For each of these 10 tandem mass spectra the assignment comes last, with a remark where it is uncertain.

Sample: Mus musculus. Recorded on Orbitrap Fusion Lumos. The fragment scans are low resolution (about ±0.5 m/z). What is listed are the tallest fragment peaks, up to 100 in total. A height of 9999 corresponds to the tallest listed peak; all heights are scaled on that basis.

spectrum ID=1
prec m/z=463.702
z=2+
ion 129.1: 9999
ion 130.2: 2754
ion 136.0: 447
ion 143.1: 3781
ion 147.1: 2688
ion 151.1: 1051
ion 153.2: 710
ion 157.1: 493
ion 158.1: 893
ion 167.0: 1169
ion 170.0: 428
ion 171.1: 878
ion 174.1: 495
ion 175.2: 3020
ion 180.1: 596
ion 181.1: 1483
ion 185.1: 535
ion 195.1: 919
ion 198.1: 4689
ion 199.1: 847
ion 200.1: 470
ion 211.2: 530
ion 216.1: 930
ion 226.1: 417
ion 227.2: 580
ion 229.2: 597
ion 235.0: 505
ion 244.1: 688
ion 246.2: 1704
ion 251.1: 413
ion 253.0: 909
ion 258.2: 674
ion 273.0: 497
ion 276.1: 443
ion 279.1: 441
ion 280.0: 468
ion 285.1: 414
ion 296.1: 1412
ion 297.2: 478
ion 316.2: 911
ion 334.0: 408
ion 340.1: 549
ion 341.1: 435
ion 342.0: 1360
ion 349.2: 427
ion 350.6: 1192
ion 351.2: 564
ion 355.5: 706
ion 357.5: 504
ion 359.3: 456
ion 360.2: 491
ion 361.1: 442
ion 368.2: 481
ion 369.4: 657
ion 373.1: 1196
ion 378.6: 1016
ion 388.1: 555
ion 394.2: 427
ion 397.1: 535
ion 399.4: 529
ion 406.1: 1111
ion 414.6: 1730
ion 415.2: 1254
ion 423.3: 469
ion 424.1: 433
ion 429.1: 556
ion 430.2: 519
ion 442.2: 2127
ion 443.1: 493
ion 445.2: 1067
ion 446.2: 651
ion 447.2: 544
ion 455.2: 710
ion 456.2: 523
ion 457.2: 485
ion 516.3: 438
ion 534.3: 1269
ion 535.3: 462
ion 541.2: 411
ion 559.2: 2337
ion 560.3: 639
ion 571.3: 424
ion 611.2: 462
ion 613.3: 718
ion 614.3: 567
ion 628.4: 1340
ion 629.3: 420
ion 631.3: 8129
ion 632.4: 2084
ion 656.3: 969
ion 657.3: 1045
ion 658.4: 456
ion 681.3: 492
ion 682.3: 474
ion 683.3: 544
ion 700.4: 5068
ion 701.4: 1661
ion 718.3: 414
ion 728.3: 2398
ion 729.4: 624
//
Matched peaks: 147.1 y1, 406.1 y4, 534.3 y5, 631.3 y6, 316.2 y6^2, 296.1 b2, 129.1 y1-H2O, 516.3 y5-H2O, 613.3 y6-H2O, 700.4 y7-H3PO4, 198.1 b2-H3PO4, 682.3 b7-H3PO4, 535.3 y5 M+1, 632.4 y6 M+1, 701.4 y7-H3PO4 M+1
Candidate: QS(ph)PKDSGK (0.99)

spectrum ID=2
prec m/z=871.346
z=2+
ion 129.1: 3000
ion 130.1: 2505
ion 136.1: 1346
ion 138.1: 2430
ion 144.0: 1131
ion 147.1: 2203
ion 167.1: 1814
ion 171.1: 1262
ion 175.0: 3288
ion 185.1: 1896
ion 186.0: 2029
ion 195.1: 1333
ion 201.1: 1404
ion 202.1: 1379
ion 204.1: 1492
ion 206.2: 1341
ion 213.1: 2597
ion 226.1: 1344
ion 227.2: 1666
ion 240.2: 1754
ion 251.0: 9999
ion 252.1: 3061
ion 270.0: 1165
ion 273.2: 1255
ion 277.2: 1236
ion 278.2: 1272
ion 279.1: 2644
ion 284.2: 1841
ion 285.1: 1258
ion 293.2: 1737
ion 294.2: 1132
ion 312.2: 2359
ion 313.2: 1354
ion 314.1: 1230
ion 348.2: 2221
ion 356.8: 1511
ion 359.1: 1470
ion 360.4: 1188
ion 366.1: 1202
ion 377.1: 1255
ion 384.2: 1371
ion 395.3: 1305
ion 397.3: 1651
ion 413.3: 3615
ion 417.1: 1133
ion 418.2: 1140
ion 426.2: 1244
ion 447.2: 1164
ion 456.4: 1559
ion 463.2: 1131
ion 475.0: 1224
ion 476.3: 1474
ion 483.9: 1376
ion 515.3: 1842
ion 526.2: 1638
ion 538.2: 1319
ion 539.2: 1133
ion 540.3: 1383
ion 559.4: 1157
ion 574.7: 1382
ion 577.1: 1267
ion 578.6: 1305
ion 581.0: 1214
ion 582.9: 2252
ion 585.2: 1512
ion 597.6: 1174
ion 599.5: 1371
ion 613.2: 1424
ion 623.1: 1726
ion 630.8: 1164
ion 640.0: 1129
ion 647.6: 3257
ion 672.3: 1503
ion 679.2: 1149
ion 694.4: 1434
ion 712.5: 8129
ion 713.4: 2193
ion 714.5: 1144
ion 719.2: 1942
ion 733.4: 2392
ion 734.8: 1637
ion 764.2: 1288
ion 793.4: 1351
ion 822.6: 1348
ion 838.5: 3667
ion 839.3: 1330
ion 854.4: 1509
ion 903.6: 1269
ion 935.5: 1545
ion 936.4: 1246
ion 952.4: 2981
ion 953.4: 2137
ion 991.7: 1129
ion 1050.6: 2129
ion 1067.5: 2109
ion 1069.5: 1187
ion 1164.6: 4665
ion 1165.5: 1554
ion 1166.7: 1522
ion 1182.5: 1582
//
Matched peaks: 175.0 y1, 312.2 y2, 413.3 y3, 712.5 y6, 1050.6 y9, 279.1 b2, 366.1 b3, 577.1 b5, 838.5 y8-H3PO4, 952.4 y9-H3PO4, 1067.5 y10-H3PO4, 1164.6 y11-H3PO4, 348.2 b3-H2O, 463.2 b4-NH3, 559.4 b5-H2O, 251.0 a2, 822.6 precursor-H3PO4^2, 713.4 y6 M+1, 839.3 y8-H3PO4 M+1, 953.4 y9-H3PO4 M+1
Candidate: MFSNPDNGS(ph)PAMTHR (0.99)

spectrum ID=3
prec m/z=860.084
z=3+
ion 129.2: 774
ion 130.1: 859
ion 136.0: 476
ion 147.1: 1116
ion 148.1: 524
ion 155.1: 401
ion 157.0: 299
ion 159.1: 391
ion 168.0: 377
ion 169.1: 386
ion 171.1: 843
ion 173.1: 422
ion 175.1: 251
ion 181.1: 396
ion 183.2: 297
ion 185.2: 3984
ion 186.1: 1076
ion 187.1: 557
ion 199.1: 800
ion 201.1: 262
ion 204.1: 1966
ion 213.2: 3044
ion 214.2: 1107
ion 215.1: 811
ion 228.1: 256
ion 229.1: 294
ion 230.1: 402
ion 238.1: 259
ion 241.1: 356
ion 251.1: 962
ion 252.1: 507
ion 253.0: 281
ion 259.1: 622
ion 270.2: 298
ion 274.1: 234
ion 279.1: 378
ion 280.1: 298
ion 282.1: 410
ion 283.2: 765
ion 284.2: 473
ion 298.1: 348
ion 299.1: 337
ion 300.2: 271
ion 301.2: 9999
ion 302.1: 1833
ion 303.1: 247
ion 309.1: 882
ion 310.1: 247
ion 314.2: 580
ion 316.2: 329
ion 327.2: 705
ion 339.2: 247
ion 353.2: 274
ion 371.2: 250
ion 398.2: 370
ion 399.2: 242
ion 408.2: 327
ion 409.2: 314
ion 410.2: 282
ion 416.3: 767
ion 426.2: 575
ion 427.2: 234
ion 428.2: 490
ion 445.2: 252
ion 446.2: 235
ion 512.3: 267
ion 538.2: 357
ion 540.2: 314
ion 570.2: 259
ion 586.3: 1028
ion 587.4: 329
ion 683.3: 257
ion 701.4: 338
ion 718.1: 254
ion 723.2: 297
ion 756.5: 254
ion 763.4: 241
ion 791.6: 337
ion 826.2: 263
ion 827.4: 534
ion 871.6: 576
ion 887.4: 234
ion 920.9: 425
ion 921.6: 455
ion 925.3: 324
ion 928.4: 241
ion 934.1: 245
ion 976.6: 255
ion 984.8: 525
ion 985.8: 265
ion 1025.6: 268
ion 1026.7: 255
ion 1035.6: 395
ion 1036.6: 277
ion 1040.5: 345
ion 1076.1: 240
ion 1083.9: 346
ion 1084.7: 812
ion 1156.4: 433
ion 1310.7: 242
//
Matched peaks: 147.1 y1, 204.1 y2, 301.2 y3, 416.3 y4, 586.3 y6, 701.4 y7, 887.4 y8, 1084.7 y19^2, 213.2 b2, 314.2 b3, 130.1 y1-NH3, 283.2 y3-H2O, 398.2 y4-H2O, 683.3 y7-H2O, 976.6 b18-H3PO4^2, 185.2 a2, 159.1 immonium W, 587.4 y6 M+1
Candidate: VLTPTQVMNRPSSIS(ph)WDGLDPGK (0.60) / VLTPTQVMNRPSS(ph)ISWDGLDPGK (0.25) / VLTPTQVMNRPS(ph)SISWDGLDPGK (0.10)
Positional isomers that this scan does not fully resolve.

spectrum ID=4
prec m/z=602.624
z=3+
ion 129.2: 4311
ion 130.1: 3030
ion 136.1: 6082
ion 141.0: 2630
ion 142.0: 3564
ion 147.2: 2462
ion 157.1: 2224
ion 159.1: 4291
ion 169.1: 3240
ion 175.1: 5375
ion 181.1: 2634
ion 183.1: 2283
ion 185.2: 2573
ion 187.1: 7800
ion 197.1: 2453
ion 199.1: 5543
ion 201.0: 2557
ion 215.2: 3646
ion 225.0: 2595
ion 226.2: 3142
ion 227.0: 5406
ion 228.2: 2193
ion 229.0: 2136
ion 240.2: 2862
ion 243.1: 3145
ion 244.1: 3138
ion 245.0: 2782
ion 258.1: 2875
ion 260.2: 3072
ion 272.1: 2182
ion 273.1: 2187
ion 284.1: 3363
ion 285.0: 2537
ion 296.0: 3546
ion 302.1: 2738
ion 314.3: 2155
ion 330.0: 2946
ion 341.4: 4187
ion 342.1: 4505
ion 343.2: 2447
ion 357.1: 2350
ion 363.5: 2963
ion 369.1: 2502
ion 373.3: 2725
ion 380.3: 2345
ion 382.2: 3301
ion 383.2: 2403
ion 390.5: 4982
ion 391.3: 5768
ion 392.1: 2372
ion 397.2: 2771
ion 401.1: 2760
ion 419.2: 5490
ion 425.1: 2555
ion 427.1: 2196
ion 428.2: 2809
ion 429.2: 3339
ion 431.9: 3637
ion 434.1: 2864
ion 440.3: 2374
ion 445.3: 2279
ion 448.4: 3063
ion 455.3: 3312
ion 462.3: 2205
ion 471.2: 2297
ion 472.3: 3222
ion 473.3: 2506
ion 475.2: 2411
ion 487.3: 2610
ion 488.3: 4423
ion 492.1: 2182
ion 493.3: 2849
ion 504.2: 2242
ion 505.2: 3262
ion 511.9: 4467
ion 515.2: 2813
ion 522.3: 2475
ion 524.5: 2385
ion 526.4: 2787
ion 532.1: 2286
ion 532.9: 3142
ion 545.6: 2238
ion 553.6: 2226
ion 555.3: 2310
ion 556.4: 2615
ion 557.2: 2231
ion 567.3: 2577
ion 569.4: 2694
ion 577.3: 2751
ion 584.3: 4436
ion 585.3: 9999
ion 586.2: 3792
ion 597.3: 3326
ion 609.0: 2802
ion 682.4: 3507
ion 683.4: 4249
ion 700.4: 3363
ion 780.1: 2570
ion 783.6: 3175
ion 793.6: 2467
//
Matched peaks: none made
Candidate: no reliable match

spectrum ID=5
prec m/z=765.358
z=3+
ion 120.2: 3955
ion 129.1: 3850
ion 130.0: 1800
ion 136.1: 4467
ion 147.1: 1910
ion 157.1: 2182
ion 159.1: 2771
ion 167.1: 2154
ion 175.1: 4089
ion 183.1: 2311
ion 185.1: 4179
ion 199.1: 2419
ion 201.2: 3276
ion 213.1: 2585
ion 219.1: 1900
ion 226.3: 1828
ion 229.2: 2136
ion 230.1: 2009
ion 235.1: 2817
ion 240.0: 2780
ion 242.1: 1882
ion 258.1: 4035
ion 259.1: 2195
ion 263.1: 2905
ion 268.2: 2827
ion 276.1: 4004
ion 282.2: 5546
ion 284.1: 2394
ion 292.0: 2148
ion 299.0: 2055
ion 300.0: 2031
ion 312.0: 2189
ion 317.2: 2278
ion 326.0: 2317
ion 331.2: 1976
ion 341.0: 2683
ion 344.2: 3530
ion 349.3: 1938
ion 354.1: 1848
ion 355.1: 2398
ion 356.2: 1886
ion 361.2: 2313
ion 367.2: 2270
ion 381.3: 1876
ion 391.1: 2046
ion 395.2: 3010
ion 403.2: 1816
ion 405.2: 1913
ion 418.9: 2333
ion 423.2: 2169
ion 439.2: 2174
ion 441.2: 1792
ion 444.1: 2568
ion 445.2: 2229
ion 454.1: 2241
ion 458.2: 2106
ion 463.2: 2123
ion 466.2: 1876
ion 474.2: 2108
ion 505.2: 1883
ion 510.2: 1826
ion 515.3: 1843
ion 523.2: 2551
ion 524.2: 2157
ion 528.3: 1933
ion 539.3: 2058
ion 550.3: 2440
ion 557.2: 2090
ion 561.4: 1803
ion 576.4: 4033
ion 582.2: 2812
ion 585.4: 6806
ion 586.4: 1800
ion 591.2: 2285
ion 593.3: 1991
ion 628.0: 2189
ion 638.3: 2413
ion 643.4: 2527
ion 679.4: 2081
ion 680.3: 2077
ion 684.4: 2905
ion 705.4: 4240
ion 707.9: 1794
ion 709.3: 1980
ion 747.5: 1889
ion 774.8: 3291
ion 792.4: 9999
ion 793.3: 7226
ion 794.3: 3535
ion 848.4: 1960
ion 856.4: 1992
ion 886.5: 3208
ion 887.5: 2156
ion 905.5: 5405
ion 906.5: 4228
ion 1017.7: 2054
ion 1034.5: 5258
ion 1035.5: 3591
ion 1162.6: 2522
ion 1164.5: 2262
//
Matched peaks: none made
Candidate: none found

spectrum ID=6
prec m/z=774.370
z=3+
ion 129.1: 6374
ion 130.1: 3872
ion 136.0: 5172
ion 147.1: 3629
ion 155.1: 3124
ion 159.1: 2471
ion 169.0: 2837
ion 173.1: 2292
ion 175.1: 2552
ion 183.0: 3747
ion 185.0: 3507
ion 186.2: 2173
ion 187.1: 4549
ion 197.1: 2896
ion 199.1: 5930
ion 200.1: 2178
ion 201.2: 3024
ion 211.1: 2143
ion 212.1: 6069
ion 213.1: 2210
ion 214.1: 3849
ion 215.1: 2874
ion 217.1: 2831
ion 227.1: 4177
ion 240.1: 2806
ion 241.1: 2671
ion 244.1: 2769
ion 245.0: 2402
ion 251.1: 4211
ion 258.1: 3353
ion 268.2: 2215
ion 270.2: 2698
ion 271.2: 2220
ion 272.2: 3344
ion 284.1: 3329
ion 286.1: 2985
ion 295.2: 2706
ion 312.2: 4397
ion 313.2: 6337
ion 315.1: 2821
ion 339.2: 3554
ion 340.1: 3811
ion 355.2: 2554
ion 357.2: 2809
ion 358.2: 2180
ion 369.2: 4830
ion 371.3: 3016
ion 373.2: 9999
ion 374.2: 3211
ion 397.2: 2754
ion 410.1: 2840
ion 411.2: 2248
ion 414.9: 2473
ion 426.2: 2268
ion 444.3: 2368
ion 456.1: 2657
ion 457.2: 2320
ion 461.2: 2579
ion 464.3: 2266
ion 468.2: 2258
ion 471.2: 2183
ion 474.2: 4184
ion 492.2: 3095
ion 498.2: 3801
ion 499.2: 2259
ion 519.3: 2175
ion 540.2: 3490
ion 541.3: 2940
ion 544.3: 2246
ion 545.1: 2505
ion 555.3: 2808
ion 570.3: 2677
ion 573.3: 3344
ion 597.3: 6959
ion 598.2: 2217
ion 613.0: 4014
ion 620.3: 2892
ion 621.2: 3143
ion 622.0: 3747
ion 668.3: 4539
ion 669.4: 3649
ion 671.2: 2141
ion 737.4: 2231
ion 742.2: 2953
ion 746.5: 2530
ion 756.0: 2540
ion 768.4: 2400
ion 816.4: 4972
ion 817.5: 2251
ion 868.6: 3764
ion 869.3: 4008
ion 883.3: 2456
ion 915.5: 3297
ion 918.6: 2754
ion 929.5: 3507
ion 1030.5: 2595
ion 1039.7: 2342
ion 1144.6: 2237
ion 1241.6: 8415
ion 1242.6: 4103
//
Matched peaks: 147.1 y1, 373.2 y3, 474.2 y4, 573.3 y5, 816.4 y7, 929.5 y8, 1030.5 y9, 1144.6 y10, 1241.6 y11, 621.2 y11^2, 671.2 y12^2, 410.1 b3, 129.1 y1-H2O, 355.2 y3-H2O, 555.3 y5-H2O, 183.0 b2-H3PO4, 312.2 b3-H3PO4, 369.2 b4-H3PO4, 498.2 b5-H3PO4, 668.3 b7-H3PO4, 883.3 b9-H3PO4, 597.3 b12-H3PO4^2 or b6-H3PO4, 768.4 precursor-H2O^3, 374.2 y3 M+1, 817.5 y7 M+1, 1242.6 y11 M+1
Candidate: S(ph)LEGEVASQVPNTLNEVTPEK (0.65) / SLEGEVAS(ph)QVPNTLNEVTPEK (0.35)
Positional isomers that this scan does not fully resolve.

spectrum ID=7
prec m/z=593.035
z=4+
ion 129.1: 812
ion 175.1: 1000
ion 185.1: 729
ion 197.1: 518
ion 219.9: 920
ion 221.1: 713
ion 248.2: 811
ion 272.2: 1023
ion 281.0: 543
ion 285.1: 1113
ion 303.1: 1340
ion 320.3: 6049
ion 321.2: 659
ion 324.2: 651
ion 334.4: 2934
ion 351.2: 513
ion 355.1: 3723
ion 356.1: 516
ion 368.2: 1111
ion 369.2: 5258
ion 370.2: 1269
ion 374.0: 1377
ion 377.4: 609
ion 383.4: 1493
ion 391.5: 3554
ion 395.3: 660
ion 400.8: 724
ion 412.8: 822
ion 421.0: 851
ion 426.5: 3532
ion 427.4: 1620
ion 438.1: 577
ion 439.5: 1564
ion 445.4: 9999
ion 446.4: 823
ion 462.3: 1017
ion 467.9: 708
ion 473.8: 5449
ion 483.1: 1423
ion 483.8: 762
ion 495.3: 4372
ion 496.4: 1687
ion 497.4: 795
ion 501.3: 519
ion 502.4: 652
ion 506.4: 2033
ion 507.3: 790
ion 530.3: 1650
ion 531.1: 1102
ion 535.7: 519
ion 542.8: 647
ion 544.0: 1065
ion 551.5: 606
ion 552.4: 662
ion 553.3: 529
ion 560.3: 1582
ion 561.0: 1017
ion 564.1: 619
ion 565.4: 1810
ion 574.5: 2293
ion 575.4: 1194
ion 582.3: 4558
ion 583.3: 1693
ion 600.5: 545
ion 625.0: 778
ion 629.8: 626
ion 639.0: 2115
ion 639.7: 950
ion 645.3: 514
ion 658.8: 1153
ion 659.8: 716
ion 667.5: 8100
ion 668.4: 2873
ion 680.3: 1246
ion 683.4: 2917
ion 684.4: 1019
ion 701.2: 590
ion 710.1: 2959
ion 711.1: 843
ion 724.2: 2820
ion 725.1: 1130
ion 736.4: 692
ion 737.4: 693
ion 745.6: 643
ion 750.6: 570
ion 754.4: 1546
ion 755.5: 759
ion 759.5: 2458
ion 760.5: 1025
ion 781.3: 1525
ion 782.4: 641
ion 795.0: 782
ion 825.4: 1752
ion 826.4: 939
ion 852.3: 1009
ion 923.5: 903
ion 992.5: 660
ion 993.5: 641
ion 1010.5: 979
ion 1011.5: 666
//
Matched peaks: 175.1 y1, 272.2 y2, 369.2 y3, 680.3 y6, 781.3 y7, 320.3 b2, 530.3 b4, 334.4 b5^2, 1010.5 b9, 574.5 b10^2, 639.0 b11^2, 445.4 b12^3, 495.3 y5-H3PO4, 582.3 y6-H3PO4, 683.4 y7-H3PO4, 754.4 y8-H3PO4, 825.4 y9-H3PO4, 391.5 b6^2 or y7^2, 462.3 b8^2 or y9^2, 483.1 y14^3 or b13^3, 667.5 b5 or b12^2, 724.2 b13^2 or y14^2, 759.5 y15^2 or b14^2, 923.5 y9 or b8, 370.2 y3 M+1, 496.4 y5-H3PO4 M+1, 583.3 y6-H3PO4 M+1, 684.4 y7-H3PO4 M+1, 755.5 y8-H3PO4 M+1, 782.4 y7 M+1, 826.4 y9-H3PO4 M+1, 1011.5 b9 M+1
Candidate: YRPLHNAASHEGLAATSGS(ph)PPR (0.75) / YRPLHNAAS(ph)HEGLAATSGSPPR (0.25)
Positional isomers that this scan does not fully resolve.

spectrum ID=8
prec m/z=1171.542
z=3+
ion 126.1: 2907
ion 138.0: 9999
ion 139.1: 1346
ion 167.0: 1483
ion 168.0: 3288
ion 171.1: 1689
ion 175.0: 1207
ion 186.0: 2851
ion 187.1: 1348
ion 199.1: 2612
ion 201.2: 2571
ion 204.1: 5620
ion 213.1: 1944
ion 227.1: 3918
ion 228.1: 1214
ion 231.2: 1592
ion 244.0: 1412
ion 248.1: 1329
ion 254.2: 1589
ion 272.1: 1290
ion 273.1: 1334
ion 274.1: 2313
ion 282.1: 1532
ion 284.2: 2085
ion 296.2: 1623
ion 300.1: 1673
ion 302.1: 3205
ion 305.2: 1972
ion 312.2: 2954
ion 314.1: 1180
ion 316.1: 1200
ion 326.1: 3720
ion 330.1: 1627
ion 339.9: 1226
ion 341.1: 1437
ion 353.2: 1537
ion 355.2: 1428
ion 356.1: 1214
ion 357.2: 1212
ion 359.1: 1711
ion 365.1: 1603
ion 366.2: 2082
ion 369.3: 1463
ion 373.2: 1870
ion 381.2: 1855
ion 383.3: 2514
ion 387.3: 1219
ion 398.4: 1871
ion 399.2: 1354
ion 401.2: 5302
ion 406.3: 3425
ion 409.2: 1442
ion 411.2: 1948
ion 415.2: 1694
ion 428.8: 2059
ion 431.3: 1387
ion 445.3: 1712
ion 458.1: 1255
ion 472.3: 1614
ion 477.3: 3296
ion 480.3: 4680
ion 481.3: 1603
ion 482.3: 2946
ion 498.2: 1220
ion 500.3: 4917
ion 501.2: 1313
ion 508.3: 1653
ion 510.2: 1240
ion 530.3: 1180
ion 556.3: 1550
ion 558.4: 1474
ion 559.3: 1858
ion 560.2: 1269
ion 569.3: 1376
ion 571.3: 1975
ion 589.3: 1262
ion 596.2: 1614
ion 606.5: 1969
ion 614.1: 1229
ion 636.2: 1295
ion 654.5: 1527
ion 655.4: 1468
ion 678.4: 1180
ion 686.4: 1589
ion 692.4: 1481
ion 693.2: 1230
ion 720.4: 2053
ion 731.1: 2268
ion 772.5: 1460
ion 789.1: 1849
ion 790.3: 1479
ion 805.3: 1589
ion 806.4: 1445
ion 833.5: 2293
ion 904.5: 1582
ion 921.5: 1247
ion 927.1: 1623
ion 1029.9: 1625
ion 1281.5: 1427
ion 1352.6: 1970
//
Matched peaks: 248.1 y2, 305.2 y3, 406.3 y4, 204.1 y4^2, 477.3 y5, 606.5 y6, 720.4 y7, 833.5 y8, 1281.5 y12, 1352.6 y13, 201.2 b2, 330.1 b3, 401.2 b4, 500.3 b5, 231.2 y2-NH3, 589.3 y6-NH3, 312.2 b3-H2O, 302.1 a3, 373.2 a4, 472.3 a5, 501.2 b5 M+1
Candidate: VTEAVVATMPEGLT(ph)PDLVQEACESELNEATGTK (0.70) / VTEAVVAT(ph)MPEGLTPDLVQEACESELNEATGTK (0.25)
Positional isomers that this scan does not fully resolve.

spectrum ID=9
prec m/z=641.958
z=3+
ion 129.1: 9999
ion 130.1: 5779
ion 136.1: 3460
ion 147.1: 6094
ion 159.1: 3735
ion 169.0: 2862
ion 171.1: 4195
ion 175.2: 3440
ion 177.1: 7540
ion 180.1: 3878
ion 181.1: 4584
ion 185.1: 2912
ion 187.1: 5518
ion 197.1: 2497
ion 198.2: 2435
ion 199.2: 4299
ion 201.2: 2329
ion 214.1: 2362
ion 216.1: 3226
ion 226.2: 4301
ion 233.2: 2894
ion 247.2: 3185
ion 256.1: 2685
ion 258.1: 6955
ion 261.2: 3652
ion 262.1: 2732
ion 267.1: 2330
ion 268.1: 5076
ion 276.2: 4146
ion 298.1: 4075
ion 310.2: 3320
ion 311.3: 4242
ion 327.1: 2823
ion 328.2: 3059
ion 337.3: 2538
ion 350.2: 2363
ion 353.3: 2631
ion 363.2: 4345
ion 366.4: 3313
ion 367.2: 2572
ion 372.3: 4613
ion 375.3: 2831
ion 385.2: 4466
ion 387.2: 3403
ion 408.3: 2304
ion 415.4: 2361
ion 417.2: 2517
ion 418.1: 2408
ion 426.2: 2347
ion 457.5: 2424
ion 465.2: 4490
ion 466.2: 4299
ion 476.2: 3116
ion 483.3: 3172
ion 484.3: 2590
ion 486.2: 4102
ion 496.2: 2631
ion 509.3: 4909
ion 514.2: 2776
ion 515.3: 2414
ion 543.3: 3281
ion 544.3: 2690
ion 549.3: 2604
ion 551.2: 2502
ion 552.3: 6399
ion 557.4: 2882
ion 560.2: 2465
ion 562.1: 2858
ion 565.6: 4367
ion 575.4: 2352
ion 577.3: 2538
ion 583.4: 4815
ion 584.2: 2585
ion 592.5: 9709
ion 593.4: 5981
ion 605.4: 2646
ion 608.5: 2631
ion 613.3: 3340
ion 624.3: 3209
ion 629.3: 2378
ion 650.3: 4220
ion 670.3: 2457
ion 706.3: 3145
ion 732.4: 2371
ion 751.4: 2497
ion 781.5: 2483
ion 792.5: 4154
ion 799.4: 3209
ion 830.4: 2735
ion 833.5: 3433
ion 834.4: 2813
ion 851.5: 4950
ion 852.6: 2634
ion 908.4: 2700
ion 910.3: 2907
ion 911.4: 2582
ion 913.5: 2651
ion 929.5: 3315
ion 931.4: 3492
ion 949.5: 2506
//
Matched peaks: 177.1 y2, 363.2 y4, 226.2 b2, 483.3 b5, 650.3 b6, 949.5 b9, 781.5 b15^2, 552.3 b6-H3PO4, 830.4 b8-H2O, 732.4 b15-H3PO4^2
Candidate: KPASVS(ph)PTTPTSPTEGEAS (0.95)

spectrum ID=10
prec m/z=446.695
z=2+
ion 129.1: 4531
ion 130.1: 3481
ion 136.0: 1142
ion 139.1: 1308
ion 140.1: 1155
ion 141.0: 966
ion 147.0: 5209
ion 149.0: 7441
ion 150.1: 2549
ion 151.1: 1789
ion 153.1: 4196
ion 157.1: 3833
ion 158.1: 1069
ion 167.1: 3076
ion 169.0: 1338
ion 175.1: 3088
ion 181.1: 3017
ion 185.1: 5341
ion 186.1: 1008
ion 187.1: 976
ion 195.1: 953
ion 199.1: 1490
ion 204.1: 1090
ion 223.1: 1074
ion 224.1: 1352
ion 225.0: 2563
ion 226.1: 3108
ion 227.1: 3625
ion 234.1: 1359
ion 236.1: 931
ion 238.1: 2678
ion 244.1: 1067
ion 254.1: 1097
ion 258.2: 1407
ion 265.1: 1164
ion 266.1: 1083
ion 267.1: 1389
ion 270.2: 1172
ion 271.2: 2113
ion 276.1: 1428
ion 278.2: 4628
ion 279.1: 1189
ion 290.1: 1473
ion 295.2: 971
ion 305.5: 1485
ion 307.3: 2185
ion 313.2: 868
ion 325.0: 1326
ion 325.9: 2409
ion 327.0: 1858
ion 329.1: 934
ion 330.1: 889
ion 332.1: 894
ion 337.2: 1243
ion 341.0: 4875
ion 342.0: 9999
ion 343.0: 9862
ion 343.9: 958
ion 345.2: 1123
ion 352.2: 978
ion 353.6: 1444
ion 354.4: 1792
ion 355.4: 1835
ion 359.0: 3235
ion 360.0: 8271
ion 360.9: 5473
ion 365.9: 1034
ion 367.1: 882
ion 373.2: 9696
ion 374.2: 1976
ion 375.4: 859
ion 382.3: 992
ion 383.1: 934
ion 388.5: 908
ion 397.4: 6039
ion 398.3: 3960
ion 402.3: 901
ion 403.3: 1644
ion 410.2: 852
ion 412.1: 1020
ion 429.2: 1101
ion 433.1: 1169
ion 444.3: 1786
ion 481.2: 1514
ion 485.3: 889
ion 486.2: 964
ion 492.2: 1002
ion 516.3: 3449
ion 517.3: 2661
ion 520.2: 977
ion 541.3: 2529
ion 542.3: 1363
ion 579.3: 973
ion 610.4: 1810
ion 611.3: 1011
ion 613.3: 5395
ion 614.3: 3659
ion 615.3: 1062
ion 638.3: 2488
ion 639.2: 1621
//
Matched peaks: 147.0 y1, 276.1 y2, 373.2 y3, 444.3 y4, 541.3 y5, 185.1 b2, 352.2 b3, 520.2 b5, 129.1 y1-H2O, 610.4 y6-H3PO4, 167.1 b2-H2O, 254.1 b3-H3PO4, 157.1 a2, 397.4 precursor-H3PO4^2, 374.2 y3 M+1
Candidate: SPS(ph)PAPEK (0.90) / S(ph)PSPAPEK (0.10)
Positional isomers that this scan does not fully resolve.